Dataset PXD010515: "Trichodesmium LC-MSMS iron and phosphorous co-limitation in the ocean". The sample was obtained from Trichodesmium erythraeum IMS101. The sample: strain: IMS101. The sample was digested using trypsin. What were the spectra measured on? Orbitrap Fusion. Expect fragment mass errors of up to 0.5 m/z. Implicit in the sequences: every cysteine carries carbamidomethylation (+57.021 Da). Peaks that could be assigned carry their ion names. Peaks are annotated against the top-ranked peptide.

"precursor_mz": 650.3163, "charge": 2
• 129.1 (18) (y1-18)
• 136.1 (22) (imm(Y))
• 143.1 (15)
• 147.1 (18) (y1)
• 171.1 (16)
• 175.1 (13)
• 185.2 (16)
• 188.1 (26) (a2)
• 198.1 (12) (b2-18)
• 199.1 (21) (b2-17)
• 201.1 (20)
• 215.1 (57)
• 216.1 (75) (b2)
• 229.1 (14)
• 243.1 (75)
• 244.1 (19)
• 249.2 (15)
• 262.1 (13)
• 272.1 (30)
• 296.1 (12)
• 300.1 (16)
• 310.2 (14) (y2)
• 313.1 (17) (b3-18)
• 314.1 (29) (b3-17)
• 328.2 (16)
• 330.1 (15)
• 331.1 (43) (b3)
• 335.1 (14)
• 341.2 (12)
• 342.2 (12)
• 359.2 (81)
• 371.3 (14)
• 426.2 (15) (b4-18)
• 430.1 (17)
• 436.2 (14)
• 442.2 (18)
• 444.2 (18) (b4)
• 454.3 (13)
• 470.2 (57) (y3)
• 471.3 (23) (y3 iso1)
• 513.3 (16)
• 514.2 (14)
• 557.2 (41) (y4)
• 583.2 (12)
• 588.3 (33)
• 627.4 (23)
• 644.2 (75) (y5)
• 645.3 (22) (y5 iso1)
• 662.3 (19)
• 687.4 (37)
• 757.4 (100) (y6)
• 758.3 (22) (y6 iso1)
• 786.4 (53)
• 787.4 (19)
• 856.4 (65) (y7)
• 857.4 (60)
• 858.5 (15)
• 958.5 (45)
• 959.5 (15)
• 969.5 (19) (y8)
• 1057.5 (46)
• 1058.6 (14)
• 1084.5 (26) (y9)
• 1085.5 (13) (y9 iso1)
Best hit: NTDIVISSCYK - near certain, 99%
PTMs: only the fixed ones | Formula: C55H90N14O20S | Calculated mass: 1298.6177 Da | Precursor mass error: +0.3 ppm | Backbone bonds with an ion: 9 of 10 | Protein: Sulfotransferase (Tery_2110, Q113H8) | Residues: 32-42